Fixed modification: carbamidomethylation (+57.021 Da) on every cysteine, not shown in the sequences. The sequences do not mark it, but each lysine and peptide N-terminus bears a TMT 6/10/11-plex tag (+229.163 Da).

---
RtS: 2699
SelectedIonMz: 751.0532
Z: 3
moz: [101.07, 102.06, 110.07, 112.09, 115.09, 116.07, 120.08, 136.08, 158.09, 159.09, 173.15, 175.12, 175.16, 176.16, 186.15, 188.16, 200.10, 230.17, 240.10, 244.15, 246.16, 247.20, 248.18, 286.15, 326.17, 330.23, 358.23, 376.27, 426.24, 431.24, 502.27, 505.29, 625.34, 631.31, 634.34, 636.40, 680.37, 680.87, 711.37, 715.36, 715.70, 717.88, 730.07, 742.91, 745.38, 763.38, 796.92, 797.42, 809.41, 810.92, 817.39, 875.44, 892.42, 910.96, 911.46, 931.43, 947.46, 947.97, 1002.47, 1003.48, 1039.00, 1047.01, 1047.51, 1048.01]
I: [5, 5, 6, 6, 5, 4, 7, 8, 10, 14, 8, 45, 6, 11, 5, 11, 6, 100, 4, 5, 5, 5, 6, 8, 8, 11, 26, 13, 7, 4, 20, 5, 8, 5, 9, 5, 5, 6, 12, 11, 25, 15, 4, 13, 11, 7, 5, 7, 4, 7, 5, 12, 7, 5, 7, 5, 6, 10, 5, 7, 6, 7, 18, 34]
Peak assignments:
ion	m/z
y_1	175.12
y_3	431.24
y_4	502.27
y_5	631.31
y_6	817.39
y_7	931.43
y_8	1002.47
y_9^2+	680.37
y_11^2+	809.41
y_13^2+	947.46
b_1	358.23
b_2	505.29
b_3	634.34
b_4	763.38
b_5	892.42
b_6^2+	625.34
b_8^2+	717.88
b_9^2+	810.92
b_10^2+	875.44
b_11^2+	910.96
y_1-NH3	158.09
y_2-NH3	286.15
a_1	330.23
precursor-NH3^3+	745.38
imm. Q	101.07
imm. E	102.06
imm. R-NH3	112.09
imm. F	120.08
imm. W	159.09
intact tag	230.17
y_9^2+ iso1	680.87
b_11^2+ iso1	911.46
y_13^2+ iso1	947.97
Call: QFEEEKANWEAQQR
Conf.: high
Modifications: only the fixed ones; Chemical formula: C93[13C]8H153N25[15N]2O31; Theoretical neutral mass: 2250.1435 Da; Precursor mass error: -2.5 ppm; Matched intensity: 59%; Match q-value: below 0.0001; Organism: Mus musculus; Observed mass: 2250.138 Da

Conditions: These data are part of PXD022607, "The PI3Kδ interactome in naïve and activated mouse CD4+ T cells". Sample organism: Mus musculus. Recorded for this sample: material: CD4+ T cell blasts; extract: streptavidin affinity purification; mixed: p110δ-AviTag vs control pull-down, unstimulated vs TCR-stimulated. Proteins were proteolysed with trypsin. Instrument: Q Exactive Plus; fragmentation: HCD.